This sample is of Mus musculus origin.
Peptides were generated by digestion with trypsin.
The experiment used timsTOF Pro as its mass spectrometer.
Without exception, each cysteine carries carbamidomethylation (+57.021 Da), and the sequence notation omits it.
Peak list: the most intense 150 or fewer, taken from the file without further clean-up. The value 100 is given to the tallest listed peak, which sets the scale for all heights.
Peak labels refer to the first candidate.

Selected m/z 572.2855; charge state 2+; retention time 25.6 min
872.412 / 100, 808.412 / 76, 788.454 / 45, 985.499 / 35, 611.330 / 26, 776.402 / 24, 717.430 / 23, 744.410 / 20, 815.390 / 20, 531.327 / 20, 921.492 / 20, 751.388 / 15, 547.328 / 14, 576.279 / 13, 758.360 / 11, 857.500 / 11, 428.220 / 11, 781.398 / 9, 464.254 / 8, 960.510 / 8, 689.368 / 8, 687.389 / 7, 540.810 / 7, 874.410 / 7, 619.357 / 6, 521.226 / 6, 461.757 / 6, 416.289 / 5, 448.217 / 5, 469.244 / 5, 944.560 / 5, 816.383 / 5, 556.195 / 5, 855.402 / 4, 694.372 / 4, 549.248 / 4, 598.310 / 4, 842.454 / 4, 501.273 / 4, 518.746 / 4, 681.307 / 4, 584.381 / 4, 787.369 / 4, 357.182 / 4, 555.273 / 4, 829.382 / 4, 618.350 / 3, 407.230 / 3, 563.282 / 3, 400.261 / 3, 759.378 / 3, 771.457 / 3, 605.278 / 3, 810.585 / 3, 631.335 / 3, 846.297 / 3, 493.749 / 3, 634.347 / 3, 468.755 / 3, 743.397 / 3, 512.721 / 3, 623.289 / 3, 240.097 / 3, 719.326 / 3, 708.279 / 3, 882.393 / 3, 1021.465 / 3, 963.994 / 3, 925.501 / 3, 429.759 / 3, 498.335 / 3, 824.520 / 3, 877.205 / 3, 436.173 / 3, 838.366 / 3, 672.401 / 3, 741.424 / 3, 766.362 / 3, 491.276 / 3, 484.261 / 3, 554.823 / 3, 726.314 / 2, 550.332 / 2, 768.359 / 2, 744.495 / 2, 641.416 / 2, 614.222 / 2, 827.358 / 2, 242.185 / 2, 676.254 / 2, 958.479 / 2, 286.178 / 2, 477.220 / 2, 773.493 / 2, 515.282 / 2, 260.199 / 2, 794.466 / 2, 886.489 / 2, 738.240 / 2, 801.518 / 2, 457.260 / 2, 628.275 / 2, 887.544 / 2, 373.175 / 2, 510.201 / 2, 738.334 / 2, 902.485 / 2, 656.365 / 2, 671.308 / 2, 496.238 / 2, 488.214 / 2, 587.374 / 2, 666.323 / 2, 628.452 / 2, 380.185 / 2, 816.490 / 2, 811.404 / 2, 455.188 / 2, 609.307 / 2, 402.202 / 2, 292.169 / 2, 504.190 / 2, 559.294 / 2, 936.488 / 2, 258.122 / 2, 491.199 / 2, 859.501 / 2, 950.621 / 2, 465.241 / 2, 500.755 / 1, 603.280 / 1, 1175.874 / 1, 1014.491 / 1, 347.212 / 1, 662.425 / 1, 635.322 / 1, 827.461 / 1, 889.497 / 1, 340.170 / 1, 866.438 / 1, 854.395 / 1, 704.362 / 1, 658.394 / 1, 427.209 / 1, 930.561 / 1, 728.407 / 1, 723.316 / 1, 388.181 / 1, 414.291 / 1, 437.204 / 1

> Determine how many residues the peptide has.
11 residues.

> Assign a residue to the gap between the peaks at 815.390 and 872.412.
Spacing 57.022 -> glycine (G), residue mass 57.021.

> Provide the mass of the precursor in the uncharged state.
1142.556 Da = 2 × (m/z − 1.00728).

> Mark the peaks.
[(260.199, "y2"), (407.230, "y3"), (464.254, "y4"), (611.330, "y5"), (758.360, "y6"), (815.390, "y7"), (872.412, "y8"), (985.499, "y9"), (400.261, "y4-CH4SO"), (547.328, "y5-CH4SO"), (751.388, "y7-CH4SO"), (808.412, "y8-CH4SO"), (921.492, "y9-CH4SO"), (469.244, "b6-CH4SO"), (719.326, "b8-H2O"), (563.282, "parent-H2O++")]

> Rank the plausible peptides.
- GTLGGM(+15.99)FGM(+15.99)LK (near certain, 99%)